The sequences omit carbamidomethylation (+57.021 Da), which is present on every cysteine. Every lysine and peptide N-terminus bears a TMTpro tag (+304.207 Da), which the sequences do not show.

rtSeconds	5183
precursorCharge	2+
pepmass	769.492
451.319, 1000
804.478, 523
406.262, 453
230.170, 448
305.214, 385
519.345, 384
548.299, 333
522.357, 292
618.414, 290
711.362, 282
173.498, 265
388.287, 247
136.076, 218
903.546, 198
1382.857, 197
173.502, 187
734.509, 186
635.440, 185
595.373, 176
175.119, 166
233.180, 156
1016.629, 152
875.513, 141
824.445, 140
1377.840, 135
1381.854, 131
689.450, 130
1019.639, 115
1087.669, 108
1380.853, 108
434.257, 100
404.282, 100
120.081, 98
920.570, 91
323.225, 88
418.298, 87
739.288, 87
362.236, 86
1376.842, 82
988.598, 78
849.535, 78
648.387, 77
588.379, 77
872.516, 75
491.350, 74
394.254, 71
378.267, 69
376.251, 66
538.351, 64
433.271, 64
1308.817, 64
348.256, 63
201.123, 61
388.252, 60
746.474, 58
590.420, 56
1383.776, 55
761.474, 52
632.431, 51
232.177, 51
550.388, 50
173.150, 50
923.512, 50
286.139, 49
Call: TIVADVLAK
Match confidence: firm
Other contenders: none found
Mods: only the fixed ones | Molecular formula: C58[13C]14H126N12[15N]4O19 | Monoisotopic mass: 1536.9736 Da | Matched intensity: 48% | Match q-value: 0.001 | Protein match: Unconventional myosin-X (Myo10, D3ZJP6) | Protein positions: 1761-1769 | Species: Rattus norvegicus | Neutral mass: 1536.969 Da | Order not fixed by the main ion series: none
Matched peaks: y1 at 451.319, b5 at 804.478, b1 at 406.262, whole tag at 305.214, b2 at 519.345, y2 at 522.357, b3 at 618.414, b6 at 903.546, y4 at 734.509, y3 at 635.440, b7 at 1016.629, b4 at 689.450, y7 at 1019.639, b8 at 1087.669, y6 at 920.570, y5 at 849.535, a2 at 491.350, a1 at 378.267, a3 at 590.420, int VAD at 286.139

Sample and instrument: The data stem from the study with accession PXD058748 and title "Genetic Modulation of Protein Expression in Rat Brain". Origin (species): Rattus norvegicus. The sample: material: whole brain. Digestion was done with trypsin. The peptide ions were fragmented by HCD; the mass spectrometer was Orbitrap Fusion.